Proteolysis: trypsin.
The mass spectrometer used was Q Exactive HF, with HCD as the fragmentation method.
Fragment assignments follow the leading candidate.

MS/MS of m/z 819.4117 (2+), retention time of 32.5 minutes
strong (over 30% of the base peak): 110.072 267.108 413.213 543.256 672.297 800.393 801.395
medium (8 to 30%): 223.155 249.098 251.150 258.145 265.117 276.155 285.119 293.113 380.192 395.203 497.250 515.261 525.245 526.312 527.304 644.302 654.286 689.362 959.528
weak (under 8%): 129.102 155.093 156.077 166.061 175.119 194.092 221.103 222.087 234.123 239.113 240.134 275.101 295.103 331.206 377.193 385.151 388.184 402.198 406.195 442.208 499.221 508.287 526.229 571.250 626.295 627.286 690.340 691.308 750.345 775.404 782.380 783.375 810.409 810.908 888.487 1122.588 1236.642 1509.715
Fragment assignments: 175.119: y(1) +R, 331.206: y(3) +GV, 775.404: y(7), 888.487: y(8) +L, 959.528: y(9) +A, 1122.588: y(10) +Y, 1236.642: y(11) +N, 1509.715: y(14) +GSE, 402.198: b(4), 750.345: b(7) +NYA, 499.221: b(5)-NH3, 810.409: p-H2O^2, 810.908: p-NH3^2
Possible sequences:
1. KGSENYALTTNQGVR [good, 90%]
Mass error: -4.9 ppm | Share of listed intensity explained: 7% | Cleavages seen: 8 of 14 | Measured neutral mass: 1636.809 Da